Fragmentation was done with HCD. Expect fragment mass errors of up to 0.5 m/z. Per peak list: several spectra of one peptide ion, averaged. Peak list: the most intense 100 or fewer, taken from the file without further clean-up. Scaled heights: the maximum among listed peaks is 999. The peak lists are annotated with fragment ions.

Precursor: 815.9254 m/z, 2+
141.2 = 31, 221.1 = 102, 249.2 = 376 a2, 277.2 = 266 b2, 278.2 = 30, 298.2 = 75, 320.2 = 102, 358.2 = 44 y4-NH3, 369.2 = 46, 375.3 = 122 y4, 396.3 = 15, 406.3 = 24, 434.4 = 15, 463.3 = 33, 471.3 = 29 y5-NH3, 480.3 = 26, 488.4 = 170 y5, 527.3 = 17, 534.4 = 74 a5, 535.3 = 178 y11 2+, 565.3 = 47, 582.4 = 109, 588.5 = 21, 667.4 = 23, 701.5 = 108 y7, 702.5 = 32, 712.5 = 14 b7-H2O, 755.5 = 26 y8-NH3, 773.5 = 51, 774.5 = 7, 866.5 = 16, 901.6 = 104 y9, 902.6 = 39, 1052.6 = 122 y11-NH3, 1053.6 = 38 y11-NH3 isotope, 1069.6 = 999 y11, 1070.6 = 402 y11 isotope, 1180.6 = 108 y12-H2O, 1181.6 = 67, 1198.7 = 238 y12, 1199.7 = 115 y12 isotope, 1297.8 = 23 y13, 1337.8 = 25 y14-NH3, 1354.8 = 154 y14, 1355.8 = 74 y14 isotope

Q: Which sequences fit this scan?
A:
1. IYGVEPAEANVLNGGK [99%]